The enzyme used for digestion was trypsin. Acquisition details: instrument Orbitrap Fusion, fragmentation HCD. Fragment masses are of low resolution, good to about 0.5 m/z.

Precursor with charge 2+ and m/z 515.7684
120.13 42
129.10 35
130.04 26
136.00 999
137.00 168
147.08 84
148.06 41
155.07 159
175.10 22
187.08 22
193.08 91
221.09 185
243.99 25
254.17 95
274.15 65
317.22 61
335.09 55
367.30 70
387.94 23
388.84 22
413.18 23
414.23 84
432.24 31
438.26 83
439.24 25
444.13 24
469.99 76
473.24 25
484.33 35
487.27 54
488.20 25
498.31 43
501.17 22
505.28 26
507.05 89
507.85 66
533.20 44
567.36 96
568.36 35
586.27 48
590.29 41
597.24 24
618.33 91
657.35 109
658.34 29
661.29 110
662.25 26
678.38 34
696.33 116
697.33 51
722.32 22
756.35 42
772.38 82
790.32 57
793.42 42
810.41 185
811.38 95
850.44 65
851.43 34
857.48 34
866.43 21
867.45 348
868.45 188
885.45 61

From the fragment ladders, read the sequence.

The precursor, m/z 515.7684 with charge state 2+, has neutral mass 1029.522 Da.

From the C-terminus, the y series, with water plus one proton (19.018) as its origin:
y(n) 155.07: +136.05 = a stretch that the mass alone does not identify
y(n) 254.17: +99.10 = V
y(n) 367.30: +113.13 = L/I
y(n) 438.26: +70.96 = A
y(n) 567.36: +129.10 = E
y(n) 696.33: +128.97 = E
y(n) 810.41: +114.08 = N
y(n) 867.45: +57.04 = G
Intact peptide (MH+) less the final y ion: 163.08 = Y

b series, N-terminal end first, starting from the mass of a proton (1.007):
b2 221.09: +220.08 = maybe G + Y; order not shown
b3 335.09: +114.00 = N

Combined: YGNEEALV(136.05 Da). These steps give only the mass of each gap. L = Leu or Ile.

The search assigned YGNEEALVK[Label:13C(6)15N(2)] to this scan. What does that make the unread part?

136.05 = K[Label:13C(6)15N(2)] (calculated 136.109)
Whole peptide: calculated 1029.522 Da, measured 1029.522.

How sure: high
Fragment matches: 155.07 y1, 193.08 a2, 221.09 b2, 254.17 y2, 335.09 b3, 367.30 y3, 438.26 y4, 439.24 y4 isotope, 507.05 parent-H2O^2+, 567.36 y5, 568.36 y5 isotope, 678.38 y6-H2O, 696.33 y6, 697.33 y6 isotope, 793.42 y7-NH3, 810.41 y7, 811.38 y7 isotope, 850.44 y8-NH3, 851.43 y8-NH3 isotope, 867.45 y8, 868.45 y8 isotope